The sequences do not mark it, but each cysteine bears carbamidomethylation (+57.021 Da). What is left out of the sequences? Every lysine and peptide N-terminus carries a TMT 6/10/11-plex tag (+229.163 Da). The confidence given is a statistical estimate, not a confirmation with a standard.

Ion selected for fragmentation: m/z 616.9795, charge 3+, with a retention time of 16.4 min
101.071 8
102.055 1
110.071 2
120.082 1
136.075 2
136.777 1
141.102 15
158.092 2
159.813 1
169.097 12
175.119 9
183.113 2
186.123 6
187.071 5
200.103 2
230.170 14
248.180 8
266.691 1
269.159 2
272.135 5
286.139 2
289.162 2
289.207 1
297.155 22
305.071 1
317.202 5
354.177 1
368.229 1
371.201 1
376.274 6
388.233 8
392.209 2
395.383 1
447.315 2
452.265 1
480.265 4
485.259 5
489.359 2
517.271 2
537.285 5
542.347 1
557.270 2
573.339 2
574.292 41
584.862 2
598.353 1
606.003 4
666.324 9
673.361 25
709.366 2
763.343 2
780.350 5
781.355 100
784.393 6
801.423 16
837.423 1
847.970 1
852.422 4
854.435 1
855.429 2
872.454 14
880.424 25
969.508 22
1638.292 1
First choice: SYGEDVPAQVGEVNR, probability 0.99
Monoisotopic mass: 1847.9216 Da
Precursor error: -2.7 ppm
Cleavages seen: 14 of 14
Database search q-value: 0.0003
Precursor neutral mass: 1847.917 Da
Fragment assignments: 101.071 (Q immonium), 102.055 (E immonium), 136.075 (Y immonium), 141.102 (internal PA-CO), 158.092 (y1-NH3), 169.097 (internal PA), 175.119 (y1), 187.071 (internal GE), 200.103 (internal AQ), 230.170 (cleaved tag), 272.135 (y2-NH3), 286.139 (internal VGE), 289.162 (y2), 289.207 (a1), 297.155 (internal PAQ), 317.202 (b1), 371.201 (y3-NH3), 388.233 (y3), 392.209 (y7-H2O++), 452.265 (a2), 480.265 (b2), 485.259 (y9++), 517.271 (y4), 537.285 (b3), 557.270 (y5-NH3), 574.292 (y5), 666.324 (b4), 673.361 (y6), 763.343 (b5-H2O), 781.355 (b5), 784.393 (y7-NH3), 801.423 (y7), 852.422 (a6), 855.429 (y8-NH3), 872.454 (y8), 880.424 (b6), 969.508 (y9)

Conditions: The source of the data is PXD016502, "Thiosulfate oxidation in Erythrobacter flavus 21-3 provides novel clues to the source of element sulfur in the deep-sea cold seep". Taxonomy: Qipengyuania flava. Cells lysed in 8 M urea with sonication, reduced, alkylated and digested with trypsin; TMT labelled; high-pH reversed-phase fractionation into 18 fractions; nanoLC-MS/MS on a Q Exactive Plus with an EASY-nLC 1000. The digesting enzyme was trypsin. Acquisition details: instrument Q Exactive Plus, fragmentation HCD.